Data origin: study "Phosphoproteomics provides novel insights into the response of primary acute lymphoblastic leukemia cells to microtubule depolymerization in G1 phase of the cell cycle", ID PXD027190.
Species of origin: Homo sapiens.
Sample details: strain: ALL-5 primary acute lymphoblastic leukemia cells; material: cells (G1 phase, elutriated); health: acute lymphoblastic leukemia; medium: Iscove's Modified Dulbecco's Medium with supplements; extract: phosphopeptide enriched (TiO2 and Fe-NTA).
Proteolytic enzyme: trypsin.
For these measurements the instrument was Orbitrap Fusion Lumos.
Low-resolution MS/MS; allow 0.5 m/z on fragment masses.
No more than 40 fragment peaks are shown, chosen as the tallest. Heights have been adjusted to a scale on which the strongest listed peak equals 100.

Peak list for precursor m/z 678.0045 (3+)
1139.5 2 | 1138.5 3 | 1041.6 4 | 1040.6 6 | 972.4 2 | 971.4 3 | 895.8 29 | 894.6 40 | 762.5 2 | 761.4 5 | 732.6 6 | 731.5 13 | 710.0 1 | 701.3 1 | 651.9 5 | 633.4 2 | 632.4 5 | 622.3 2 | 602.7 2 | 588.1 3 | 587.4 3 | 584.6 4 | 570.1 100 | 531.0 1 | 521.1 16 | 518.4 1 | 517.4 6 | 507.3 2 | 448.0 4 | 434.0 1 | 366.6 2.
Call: [TMT6plex]-LLQFYPS[Phospho]LEDPASSR
Reliability: 99%
Runners-up: n/a
Bond coverage: 6 of 14
Protein: Linker for activation of T-cells family member 2 (LAT2, Q9GZY6)
Protein's organism: Homo sapiens
Stretches of unproven order: L1-Q3, P6-L8, P11-R15
Explained peaks: 517.4 [y5] | 518.4 [y5 iso1] | 521.1 [y10-H3PO4^2 or y9^2] | 570.1 [y10^2] | 584.6 [b3] | 587.4 [b8-H3PO4^2] | 632.4 [y6] | 633.4 [y6 iso1] | 731.5 [b4] | 732.6 [b4 iso1] | 761.4 [y7] | 762.5 [y7 iso1] | 894.6 [b5] | 1040.6 [y10-H3PO4] | 1138.5 [y10] | 1139.5 [y10 iso1]